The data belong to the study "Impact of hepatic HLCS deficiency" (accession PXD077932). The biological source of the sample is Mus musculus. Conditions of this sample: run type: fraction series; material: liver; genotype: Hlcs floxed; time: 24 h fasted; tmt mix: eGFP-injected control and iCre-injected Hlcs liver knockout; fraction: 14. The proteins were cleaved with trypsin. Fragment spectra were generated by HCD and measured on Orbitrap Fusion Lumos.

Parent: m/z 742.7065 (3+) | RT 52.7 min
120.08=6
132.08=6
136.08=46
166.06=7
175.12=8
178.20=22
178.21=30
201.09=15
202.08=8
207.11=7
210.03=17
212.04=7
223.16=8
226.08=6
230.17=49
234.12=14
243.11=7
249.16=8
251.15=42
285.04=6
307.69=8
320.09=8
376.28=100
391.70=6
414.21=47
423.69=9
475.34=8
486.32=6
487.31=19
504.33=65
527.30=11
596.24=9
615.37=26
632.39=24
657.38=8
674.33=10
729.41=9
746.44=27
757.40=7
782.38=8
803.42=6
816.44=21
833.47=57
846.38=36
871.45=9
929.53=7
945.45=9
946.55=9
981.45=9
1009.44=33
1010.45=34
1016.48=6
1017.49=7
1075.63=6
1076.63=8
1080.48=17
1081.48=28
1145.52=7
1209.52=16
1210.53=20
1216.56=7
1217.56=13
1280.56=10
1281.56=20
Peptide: LHYIM[+15.9949]GDYAEALSNQQK[+229.1629]
Certainty: 0.99
Elemental formula: C95[13C]4H153N24[15N]O31S | Monoisotopic mass: 2225.0990 Da | Mass error: -0.6 ppm | Backbone bonds with an ion: 14 of 16 | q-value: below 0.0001 | Measured neutral mass: 2225.098 Da
Assigned peaks:
376.28	y1
504.33	y2
632.39	y3
746.44	y4
833.47	y5
946.55	y6
251.15	b2
414.21	b3
527.30	b4
674.33	b5
846.38	b7
423.69	b7^2
1009.44	b8
1080.48	b9
1209.52	b10
1280.56	b11
486.32	y2-18
487.31	y2-17
615.37	y3-17
729.41	y4-17
816.44	y5-17
929.53	y6-17
782.38	b7-64
945.45	b8-64
1016.48	b9-64
1145.52	b10-64
1216.56	b11-64
223.16	a2
981.45	a8
201.09	AE internal
202.08	SN internal
243.11	NQ internal
320.09	M[+15.9949]GD internal
136.08	Y immonium
230.17	whole tag
1010.45	b8 13C
1017.49	b9-64 13C
1210.53	b10 13C